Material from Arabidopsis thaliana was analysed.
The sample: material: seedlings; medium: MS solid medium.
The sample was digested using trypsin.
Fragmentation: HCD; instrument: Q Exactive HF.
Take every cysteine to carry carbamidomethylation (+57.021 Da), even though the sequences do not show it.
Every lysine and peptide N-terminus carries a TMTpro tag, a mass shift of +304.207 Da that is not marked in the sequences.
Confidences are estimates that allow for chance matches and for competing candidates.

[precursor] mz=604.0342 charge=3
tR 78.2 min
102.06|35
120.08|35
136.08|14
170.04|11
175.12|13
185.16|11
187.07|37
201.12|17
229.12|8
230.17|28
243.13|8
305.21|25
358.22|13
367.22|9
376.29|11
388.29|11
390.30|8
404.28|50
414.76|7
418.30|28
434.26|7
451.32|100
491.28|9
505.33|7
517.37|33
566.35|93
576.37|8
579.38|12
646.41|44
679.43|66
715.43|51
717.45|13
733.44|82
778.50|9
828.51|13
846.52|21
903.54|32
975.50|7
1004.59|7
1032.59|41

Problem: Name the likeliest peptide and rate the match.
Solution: {"VIESLGEVLDK": "secure"}

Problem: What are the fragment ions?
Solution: 451.32 -> y1+ +K; 566.35 -> y2+ +D; 679.43 -> y3+ +L; 778.50 -> y4+ +V; 404.28 -> b1+ +V; 517.37 -> b2+ +I; 646.41 -> b3+ +E; 733.44 -> b4+ +S; 846.52 -> b5+ +L; 903.54 -> b6+ +G; 1032.59 -> b7+ +E; 715.43 -> b4-H2O+; 828.51 -> b5-H2O+; 376.29 -> a1+; 1004.59 -> a7+; 187.07 -> internal GE; 201.12 -> internal SL; 229.12 -> internal EV; 243.13 -> internal IE; 102.06 -> imm(E); 305.21 -> intact tag

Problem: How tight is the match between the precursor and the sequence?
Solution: Theory gives m/z 604.0321; the error is then +3.5 ppm.

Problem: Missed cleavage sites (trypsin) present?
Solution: None.

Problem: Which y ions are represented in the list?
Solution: y1, y2, y3 and y4.

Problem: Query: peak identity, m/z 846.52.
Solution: At m/z 846.52 the ion is b5+, which denotes the first 5 residues (VIESL), charge 1+.